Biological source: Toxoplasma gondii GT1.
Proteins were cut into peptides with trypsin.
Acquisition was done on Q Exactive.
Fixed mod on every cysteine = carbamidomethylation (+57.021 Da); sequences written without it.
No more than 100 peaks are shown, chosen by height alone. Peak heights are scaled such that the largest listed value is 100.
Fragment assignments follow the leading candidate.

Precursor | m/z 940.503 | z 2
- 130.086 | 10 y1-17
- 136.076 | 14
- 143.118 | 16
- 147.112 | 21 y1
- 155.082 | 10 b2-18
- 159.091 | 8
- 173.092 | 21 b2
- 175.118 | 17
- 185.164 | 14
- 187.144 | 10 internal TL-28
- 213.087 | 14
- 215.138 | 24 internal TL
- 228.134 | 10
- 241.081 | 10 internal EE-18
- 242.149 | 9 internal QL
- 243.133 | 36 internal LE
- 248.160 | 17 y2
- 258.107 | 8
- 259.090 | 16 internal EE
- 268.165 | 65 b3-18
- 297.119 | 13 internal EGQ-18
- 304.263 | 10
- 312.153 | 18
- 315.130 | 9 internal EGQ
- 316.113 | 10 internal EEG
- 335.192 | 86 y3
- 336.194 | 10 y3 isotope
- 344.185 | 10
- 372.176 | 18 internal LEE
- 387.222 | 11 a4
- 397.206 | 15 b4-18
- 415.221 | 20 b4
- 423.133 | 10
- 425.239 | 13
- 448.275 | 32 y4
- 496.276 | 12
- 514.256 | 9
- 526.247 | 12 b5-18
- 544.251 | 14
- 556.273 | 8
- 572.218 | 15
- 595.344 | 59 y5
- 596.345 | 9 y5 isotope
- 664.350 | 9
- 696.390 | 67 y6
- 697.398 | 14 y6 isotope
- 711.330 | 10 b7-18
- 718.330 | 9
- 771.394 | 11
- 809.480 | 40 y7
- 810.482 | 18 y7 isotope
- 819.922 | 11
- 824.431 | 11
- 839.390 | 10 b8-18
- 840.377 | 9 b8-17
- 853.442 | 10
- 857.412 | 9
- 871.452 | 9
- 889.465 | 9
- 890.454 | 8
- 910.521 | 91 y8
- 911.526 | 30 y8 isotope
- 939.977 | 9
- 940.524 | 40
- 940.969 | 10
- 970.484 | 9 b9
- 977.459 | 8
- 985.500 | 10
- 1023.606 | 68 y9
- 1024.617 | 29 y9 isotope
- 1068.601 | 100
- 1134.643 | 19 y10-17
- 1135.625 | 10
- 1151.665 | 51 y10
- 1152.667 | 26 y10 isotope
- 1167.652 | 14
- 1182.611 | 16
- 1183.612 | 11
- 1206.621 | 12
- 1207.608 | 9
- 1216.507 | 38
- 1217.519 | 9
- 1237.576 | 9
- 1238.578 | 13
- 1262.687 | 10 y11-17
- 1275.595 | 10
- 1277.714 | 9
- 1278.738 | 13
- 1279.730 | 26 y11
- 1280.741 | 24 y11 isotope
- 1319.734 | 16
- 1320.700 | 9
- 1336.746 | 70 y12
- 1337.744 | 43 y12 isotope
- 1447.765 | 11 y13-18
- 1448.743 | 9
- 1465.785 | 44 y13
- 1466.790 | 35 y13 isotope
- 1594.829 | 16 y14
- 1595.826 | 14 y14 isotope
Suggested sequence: ATLEEGQQLTLTFISTK
Probability: 99%
Other contenders: none in contention
Modifications: none
Chemical formula: C83H138N20O29
Organism: Toxoplasma gondii
Precursor neutral mass: 1878.991 Da
Order not fixed by the main ion series: A1-T2